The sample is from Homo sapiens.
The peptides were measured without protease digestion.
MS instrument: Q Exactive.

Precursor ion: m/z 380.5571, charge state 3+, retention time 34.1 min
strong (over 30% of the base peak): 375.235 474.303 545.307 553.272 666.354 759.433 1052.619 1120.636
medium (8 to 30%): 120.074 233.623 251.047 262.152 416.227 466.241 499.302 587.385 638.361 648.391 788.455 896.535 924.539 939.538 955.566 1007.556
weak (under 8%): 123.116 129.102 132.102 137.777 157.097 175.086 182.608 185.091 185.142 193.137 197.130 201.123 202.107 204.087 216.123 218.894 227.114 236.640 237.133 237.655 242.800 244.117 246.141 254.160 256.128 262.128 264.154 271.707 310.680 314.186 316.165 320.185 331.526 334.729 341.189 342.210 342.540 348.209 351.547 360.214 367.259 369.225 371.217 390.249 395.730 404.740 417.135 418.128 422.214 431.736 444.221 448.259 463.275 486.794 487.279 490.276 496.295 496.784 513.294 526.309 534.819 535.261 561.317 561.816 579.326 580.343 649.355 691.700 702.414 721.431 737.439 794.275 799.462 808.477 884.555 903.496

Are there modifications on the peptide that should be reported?
No, there is none to report.

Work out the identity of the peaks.
132.102 y1 +L, 375.235 y3 +SR, 474.303 y4 +V, 237.655 y4++, 587.385 y5 +L, 702.414 y6 +D, 799.462 y7 +P, 955.566 y8 +R, 1052.619 y9 +P, 351.547 y9+++, 185.091 b2 +SP, 341.189 b3 +R, 553.272 b5 +PD, 666.354 b6 +L, 535.261 b5-H2O, 157.097 a2, 638.361 a6, 254.160 internal-PR, 466.241 internal-PRPD, 579.326 internal-PRPDL

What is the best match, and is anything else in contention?
SPRPDLVSRL (confidence 0.99)